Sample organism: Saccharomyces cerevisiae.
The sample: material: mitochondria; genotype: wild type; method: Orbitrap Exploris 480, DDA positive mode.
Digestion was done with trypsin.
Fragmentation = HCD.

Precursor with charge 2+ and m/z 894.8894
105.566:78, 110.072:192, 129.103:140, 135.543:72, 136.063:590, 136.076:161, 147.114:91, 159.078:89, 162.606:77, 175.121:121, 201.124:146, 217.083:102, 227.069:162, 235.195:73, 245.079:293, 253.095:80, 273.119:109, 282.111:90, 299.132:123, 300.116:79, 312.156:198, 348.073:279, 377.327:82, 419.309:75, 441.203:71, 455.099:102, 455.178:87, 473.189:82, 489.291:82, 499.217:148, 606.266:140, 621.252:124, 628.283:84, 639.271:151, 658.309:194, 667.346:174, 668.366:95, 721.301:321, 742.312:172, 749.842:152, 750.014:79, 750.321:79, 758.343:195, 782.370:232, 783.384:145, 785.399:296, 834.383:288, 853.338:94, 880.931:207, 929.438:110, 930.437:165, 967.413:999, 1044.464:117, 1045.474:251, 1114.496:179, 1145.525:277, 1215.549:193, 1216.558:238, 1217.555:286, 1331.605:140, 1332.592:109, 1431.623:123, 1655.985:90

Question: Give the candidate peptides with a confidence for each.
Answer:
#1 EDIDTTFPQDQHDID (99%)

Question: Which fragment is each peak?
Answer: 967.413: y8 | 721.301: PQDQHD internal | 245.079: b2 | 1217.555: y10 2nd isotope | 1216.558: y10 isotope | 1215.549: y10 | 110.072: immonium H | 1114.496: y9 | 742.312: y6 | 227.069: b2-H2O | 499.217: y4 | 606.266: PQDQH internal | 1431.623: y12 | 217.083: a2 | 853.338: y7-NH3 | 455.178: b4-H2O | 473.189: b4

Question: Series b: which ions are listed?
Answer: b2 and b4.

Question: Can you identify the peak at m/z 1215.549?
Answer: m/z 1215.549 corresponds to y10, i.e. the last 10 residues (TFPQDQHDID), charge 1+.

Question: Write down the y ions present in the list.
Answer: y4, y6, y8, y9, y10 and y12.

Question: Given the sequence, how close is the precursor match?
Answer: The calculated m/z comes out at 894.8816, for an error of +8.7 ppm.